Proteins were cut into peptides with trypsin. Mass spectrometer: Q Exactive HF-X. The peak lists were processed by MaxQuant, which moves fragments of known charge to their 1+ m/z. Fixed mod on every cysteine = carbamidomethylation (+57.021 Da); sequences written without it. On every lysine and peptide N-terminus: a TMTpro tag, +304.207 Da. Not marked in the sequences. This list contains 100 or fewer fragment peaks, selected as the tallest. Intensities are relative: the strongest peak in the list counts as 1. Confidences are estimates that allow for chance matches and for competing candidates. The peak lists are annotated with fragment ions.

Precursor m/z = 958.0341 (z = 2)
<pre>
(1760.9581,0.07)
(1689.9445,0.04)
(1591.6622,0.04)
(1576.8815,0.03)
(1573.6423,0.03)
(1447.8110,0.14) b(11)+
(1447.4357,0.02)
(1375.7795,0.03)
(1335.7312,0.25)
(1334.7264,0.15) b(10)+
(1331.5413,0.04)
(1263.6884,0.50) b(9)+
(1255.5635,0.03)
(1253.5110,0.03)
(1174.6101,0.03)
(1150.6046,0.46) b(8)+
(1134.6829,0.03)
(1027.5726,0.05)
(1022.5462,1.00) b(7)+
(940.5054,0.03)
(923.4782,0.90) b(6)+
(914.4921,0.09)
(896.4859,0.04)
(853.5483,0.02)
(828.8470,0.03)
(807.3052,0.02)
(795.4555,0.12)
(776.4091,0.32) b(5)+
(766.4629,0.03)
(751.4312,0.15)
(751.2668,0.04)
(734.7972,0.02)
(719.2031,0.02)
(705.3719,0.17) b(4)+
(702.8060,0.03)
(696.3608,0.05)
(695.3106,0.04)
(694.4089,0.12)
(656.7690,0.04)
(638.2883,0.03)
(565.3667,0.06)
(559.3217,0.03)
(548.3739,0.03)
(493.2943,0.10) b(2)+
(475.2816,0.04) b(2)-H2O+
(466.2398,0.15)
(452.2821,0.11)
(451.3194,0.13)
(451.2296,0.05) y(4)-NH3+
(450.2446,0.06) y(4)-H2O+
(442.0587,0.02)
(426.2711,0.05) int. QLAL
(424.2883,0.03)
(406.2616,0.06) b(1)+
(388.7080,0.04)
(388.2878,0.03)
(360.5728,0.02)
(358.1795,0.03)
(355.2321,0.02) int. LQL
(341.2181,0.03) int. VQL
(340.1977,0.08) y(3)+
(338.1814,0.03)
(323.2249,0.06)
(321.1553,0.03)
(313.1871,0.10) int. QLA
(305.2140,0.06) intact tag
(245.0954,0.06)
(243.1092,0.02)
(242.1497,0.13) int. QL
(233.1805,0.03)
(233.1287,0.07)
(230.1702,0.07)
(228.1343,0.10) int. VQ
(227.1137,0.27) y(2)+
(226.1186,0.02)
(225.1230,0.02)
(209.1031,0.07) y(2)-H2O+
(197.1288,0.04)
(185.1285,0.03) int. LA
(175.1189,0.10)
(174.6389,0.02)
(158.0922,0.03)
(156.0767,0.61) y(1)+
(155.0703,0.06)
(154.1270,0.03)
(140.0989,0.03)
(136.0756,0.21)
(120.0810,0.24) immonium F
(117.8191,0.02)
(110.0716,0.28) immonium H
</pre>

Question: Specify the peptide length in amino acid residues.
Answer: Residue count: 15.

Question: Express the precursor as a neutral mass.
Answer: In daltons, 1914.054, from (m/z − 1.00728) × 2.

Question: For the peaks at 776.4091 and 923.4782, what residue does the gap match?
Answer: A gap of 147.0691 fits phenylalanine (F), residue mass 147.0684.

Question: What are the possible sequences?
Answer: TSPDAFVQLALQLAH (secure)

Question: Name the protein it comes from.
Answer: carnitine O-palmitoyltransferase (CPT1A, A0A9F2NW65), residues 564 to 578.

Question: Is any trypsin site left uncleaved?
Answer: Missed sites: 0.